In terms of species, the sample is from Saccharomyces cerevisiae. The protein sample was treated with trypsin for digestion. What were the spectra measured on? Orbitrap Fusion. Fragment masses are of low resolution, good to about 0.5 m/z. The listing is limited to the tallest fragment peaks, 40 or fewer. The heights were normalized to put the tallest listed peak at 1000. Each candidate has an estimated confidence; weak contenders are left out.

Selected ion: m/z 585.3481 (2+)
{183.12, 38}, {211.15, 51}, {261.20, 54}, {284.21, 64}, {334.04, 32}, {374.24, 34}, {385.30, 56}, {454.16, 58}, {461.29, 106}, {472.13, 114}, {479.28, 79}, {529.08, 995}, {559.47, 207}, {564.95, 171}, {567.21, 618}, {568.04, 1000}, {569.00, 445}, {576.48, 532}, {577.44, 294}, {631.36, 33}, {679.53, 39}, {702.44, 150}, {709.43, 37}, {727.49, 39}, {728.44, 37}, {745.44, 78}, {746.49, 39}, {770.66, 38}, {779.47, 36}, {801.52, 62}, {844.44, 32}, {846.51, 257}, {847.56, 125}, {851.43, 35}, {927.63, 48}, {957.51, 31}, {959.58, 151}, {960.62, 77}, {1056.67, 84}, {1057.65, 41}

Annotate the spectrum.
183.12 a2
211.15 b2
261.20 y2
374.24 y3
461.29 y4
529.08 y10^2+
576.48 precursor-18^2+
631.36 y6
709.43 b7
727.49 y7-18
745.44 y7
746.49 y7 iso1
779.47 b8-17
846.51 y8
847.56 y8 iso1
959.58 y9
960.62 y9 iso1
1056.67 y10
1057.65 y10 iso1

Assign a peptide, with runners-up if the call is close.
* IPITNAVSINK: 99%